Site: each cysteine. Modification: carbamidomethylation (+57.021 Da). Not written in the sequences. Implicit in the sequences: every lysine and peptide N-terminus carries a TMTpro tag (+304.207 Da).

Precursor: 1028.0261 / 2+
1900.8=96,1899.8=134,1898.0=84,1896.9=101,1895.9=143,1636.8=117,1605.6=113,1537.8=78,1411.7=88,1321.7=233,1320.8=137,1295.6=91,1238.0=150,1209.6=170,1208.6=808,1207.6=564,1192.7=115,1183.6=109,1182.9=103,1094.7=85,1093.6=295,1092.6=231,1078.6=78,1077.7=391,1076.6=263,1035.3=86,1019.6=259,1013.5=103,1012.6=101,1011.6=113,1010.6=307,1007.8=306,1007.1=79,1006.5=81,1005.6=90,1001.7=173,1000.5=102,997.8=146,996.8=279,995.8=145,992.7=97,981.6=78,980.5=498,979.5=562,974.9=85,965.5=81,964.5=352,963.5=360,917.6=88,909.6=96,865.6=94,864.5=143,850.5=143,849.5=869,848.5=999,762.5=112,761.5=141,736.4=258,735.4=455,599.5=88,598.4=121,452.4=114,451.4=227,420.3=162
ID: DVTDEDLN(deam)SYFK, 99%
Modifications: deamidation on N8
Formula: C79[13C]14H141N15[15N]4O32
Share of listed intensity explained: 35%
Organism: Rattus norvegicus
Measured neutral mass: 2054.038 Da
Assigned peaks:
451.4: y1
598.4: y2
761.5: y3
848.5: y4
963.5: y5
1076.6: y6
1320.8: y8
420.3: b1
735.4: b4
864.5: b5
979.5: b6
1092.6: b7
1207.6: b8
736.4: b4 isotope
865.6: b5 isotope

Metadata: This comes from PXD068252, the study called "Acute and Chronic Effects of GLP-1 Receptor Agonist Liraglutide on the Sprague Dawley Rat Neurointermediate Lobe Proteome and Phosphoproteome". Source organism: Rattus norvegicus. Sample conditions: material: neurointermediate lobe of pituitary; strain: Sprague Dawley; fraction: 12. The proteins underwent trypsin digestion. The spectra come from Orbitrap Fusion Lumos, and fragmentation was by CID. The fragment scans are low resolution (about ±0.5 m/z).